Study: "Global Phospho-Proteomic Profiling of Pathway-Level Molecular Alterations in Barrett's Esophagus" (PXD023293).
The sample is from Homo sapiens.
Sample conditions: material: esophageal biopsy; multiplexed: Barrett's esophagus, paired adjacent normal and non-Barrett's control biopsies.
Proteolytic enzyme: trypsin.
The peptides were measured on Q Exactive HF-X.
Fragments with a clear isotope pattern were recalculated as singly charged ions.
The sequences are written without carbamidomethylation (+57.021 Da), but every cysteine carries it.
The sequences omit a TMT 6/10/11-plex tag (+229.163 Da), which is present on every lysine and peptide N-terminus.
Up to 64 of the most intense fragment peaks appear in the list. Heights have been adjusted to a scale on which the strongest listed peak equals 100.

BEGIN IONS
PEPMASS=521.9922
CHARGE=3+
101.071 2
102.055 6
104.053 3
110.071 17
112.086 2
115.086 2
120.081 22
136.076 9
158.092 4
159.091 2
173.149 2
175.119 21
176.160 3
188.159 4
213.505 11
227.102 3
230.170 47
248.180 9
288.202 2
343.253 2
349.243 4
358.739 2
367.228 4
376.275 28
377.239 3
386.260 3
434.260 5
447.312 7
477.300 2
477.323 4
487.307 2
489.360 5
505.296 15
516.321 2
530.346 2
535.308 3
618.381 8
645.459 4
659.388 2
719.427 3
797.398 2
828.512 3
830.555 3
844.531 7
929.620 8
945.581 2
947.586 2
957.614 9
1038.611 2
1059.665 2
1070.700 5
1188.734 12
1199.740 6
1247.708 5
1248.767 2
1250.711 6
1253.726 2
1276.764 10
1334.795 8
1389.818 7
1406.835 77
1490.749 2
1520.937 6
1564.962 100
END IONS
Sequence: FGALTAEKLR
Confidence: 99%
PTMs: only the fixed ones | Calculated monoisotopic mass: 1562.9550 Da | Intensity explained: 29% | Bond coverage: 8 of 9 | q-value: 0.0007 | Organism: Homo sapiens
What each peak is: 102.055 = imm. E; 112.086 = imm. R-NH3; 120.081 = imm. F; 158.092 = y1-NH3; 175.119 = y1; 230.170 = cleaved tag; 288.202 = y2; 349.243 = a1; 377.239 = b1; 434.260 = b2; 477.300 = a3; 505.296 = b3; 516.321 = parent-NH3³⁺; 618.381 = b4; 645.459 = y3; 719.427 = b5; 828.512 = y5-NH3; 1059.665 = y7; 1248.767 = a8; 1276.764 = b8